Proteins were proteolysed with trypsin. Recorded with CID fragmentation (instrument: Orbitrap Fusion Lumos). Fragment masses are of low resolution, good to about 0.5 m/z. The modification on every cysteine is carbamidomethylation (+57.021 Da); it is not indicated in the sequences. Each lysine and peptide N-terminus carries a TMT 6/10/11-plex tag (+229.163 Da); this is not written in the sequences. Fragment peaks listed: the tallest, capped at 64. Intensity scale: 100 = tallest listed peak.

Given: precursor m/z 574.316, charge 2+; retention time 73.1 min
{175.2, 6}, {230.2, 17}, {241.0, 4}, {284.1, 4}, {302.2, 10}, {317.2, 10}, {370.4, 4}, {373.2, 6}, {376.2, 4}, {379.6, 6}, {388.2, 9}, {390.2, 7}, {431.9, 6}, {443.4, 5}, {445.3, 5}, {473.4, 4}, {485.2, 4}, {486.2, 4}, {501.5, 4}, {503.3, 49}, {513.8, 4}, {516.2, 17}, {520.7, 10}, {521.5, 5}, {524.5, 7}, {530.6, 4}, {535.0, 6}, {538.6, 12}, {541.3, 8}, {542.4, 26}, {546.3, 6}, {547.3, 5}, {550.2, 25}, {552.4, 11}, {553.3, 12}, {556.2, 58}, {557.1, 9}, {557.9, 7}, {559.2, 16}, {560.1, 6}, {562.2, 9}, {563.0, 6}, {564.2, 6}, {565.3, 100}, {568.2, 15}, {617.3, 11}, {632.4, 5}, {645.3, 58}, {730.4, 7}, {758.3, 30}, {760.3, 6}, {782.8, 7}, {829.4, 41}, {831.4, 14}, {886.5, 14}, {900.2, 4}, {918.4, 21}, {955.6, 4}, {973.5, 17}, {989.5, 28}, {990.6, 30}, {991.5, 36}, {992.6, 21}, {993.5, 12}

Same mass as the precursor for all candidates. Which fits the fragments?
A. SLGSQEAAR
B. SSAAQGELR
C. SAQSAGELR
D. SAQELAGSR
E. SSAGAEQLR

D, peptide SAQELAGSR. Matching the b and y ions to the spectrum gives 4 for A, 7 for B, 8 for C, 14 for D and 5 for E.

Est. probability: 99%
Fragment ions:
mz,ion
175.2,y_1
390.2,y_4
503.3,y_5
632.4,y_6
760.3,y_7
831.4,y_8
317.2,b_1
388.2,b_2
516.2,b_3
645.3,b_4
758.3,b_5
829.4,b_6
886.5,b_7
973.5,b_8
302.2,y_3-NH3
373.2,y_4-NH3
485.2,y_5-H2O
486.2,y_5-NH3
955.6,b_8-H2O
617.3,a_4
730.4,a_5
565.3,precursor-H2O^2+